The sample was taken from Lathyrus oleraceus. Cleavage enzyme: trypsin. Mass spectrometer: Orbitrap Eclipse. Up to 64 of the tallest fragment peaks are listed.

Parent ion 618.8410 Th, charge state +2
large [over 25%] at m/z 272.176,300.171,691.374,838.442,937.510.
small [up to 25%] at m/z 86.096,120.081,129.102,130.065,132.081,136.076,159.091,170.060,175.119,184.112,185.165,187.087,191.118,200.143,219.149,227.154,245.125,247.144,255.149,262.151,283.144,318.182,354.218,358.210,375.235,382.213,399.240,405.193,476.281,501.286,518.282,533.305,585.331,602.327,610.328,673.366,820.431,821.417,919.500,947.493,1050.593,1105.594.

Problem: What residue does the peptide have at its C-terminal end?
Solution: Arginine, symbol R.

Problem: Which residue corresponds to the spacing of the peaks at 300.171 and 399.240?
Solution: A difference of 99.069 is observed; it matches valine (V), residue mass 99.068.

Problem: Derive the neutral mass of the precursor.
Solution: 1235.667 Da; that is (m/z − 1.00728) times 2.

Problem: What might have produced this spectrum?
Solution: WLVFASGTLSR - high, 99%

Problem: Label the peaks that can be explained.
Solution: 86.096 is immonium L/I; 120.081 is immonium F; 159.091 is immonium W; 175.119 is y1; 219.149 is internal VF-CO; 245.125 is y2-NH3; 247.144 is internal VF; 262.151 is y2; 272.176 is a2; 300.171 is b2; 318.182 is internal VFA; 358.210 is y3-NH3; 375.235 is y3; 399.240 is b3; 476.281 is y4; 533.305 is y5; 602.327 is y6-H2O; 610.328 is prec-NH3^2; 673.366 is y7-H2O; 691.374 is y7; 820.431 is y8-H2O; 821.417 is y8-NH3; 838.442 is y8; 919.500 is y9-H2O; 937.510 is y9; 1050.593 is y10

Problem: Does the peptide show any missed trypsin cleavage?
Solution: None.

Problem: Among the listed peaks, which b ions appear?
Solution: b2 and b3.

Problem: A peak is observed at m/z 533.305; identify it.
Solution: Ion: y5. m/z: 533.305. Corresponds to the last 5 residues (GTLSR), charge 1+.